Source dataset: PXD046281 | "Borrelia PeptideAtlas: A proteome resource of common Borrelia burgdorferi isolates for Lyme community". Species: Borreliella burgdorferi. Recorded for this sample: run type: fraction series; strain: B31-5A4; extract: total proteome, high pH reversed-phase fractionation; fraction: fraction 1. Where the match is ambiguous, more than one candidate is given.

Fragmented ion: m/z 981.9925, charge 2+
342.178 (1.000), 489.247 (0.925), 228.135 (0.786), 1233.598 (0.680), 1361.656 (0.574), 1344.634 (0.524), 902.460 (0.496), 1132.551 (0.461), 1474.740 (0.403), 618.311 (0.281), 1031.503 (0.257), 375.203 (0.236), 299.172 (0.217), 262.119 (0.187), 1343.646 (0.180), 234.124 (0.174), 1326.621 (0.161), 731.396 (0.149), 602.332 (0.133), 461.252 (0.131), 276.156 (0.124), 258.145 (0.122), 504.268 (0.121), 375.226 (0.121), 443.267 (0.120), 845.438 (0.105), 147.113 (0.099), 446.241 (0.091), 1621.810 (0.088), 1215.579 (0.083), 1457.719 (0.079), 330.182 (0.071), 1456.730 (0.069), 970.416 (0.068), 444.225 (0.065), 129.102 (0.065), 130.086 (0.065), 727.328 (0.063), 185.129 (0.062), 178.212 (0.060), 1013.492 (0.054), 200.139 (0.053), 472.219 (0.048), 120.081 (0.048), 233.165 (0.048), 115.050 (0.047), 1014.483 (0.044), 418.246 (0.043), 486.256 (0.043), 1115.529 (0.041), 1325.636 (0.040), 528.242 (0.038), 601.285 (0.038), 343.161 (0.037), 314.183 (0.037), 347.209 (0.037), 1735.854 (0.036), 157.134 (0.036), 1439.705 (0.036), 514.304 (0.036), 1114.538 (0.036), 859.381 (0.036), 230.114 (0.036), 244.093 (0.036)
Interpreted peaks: 147.11 y_1 | 276.16 y_2 | 375.23 y_3 | 504.27 y_4 | 618.31 y_5 | 731.40 y_6 | 845.44 y_7 | 902.46 y_8 | 1031.50 y_9 | 1132.55 y_10 | 1233.60 y_11 | 1361.66 y_12 | 1474.74 y_13 | 1621.81 y_14 | 129.10 y_1-18 | 130.09 y_1-17 | 258.15 y_2-18 | 486.26 y_4-18 | 601.29 y_5-17 | 1013.49 y_9-18 | 1014.48 y_9-17 | 1114.54 y_10-18 | 1115.53 y_10-17 | 1343.65 y_12-18 | 1344.63 y_12-17 | 1456.73 y_13-18 | 1457.72 y_13-17 | 200.14 int(NL-28) | 228.14 int(NL) | 230.11 int(QT) | 244.09 int(NE) | 342.18 int(NLN) | 343.16 int(NEV) | 120.08 imm(F)
What it could be:
* [Acetyl]-AIN[Deamidated]FIQTTEGNLNEVEK (fairly confident)
Modified residues: acetylation on the N-terminus and deamidation on N3
Elemental formula: C85H135N21O32
Share of listed intensity explained: 68%